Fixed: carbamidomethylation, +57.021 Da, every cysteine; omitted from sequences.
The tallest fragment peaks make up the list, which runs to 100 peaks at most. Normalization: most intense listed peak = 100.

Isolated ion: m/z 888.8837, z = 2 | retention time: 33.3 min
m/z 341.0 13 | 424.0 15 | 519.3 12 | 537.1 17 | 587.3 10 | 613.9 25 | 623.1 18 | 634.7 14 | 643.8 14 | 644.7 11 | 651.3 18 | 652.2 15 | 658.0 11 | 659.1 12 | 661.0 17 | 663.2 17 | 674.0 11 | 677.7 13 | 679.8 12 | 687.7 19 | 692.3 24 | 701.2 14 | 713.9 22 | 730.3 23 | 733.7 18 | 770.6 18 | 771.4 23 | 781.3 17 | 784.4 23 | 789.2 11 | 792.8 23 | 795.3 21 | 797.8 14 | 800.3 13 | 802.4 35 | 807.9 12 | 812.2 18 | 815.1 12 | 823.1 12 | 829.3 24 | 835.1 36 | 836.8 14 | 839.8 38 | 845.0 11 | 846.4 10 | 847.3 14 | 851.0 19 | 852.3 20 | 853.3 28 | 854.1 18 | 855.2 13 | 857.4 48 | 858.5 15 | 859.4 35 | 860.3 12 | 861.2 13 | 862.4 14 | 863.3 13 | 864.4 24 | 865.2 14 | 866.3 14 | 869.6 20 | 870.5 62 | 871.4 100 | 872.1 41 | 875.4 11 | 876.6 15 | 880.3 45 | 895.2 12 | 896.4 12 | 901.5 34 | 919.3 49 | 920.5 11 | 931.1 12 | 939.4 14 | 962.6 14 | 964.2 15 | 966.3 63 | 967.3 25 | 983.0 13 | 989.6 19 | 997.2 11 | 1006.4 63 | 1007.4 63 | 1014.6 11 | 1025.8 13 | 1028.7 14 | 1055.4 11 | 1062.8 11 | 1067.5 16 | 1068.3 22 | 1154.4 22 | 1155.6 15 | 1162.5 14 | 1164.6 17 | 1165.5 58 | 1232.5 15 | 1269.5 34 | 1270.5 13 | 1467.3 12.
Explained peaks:
651.3,y5
895.2,y7
966.3,y8
1067.5,y9
1154.4,y10
1269.5,y11
623.1,b6
519.3,y4-H2O
692.3,b7-H2O
864.4,b9-H2O
880.3,parent-H2O²⁺
865.2,b9-H2O 13C
967.3,y8 13C
1270.5,y11 13C
Interpretation: SSTTMDSTADENLNYK, very likely
Mods: none | Elemental formula: C71H113N19O32S | Theoretical neutral mass: 1775.7520 Da | Intensity explained: 16% | Cleavages seen: 6 of 15 | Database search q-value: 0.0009 | Residues the ladder does not order: S1-M5, D10-E11, N12-K16

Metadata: The peptides come from proteins digested with trypsin. Ion dissociation was performed by CID. Low-resolution MS/MS; allow 0.5 m/z on fragment masses.